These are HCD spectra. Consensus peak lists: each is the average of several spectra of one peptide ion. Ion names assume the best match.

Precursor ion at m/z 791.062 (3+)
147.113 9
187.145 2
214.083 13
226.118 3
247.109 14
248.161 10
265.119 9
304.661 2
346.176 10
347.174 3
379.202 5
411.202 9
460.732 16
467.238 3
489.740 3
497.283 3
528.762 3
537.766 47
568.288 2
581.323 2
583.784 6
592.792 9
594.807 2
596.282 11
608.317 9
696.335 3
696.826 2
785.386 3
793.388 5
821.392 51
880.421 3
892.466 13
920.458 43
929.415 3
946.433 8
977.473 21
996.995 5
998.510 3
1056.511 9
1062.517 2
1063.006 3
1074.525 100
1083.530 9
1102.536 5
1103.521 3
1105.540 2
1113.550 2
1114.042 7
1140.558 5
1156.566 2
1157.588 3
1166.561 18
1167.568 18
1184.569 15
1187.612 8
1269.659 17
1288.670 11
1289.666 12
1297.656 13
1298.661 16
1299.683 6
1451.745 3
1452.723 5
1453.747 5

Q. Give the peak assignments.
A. y1 147.113 | y2 248.161 | y3 379.202 | y6 793.388 | y7 880.421 | y8 977.473 | y9 1074.525 | y9++ 537.766 | y10 1187.612 | y11 1288.670 | b2 214.083 | b4 467.238 | b5 596.282 | b6++ 347.174 | b7 821.392 | b7++ 411.202 | b8 920.458 | b8++ 460.732 | b9 1083.530 | b10 1184.569 | b10++ 592.792 | b11 1297.656 | b17++ 996.995 | b18++ 1062.517 | y9-H2O 1056.511 | y9-H2O++ 528.762 | b10-H2O 1166.561 | b10-H2O++ 583.784 | a5 568.288 | a8 892.466 | a10 1156.566 | a11 1269.659 | parent-NH3+++ 785.386 | internal QP 226.118 | internal YT-H2O 247.109 | internal YT 265.119 | internal PREPQ 608.317 | internal PPSREE 696.335 | b18++ 13C 1063.006 | a10 13C 1157.588 | b10-H2O 13C 1167.568 | y11 13C 1289.666 | b11 13C 1298.661 | b11 13C2 1299.683

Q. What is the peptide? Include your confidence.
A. G[Formyl]QPREPQVYTLPPSREEMTK
Match probability: 0.99

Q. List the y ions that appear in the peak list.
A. y1, y2, y3, y6, y7, y8, y9, y10 and y11.

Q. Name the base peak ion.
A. At m/z 1074.525: y9, corresponding to the last 9 residues (PPSREEMTK), charge 1+.

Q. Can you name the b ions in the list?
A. b2, b4, b5, b6, b7, b8, b9, b10, b11, b17 and b18.

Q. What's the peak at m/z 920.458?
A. The ion observed at m/z 920.458 is b8. It represents the first 8 residues (GQPREPQV), charge 1+.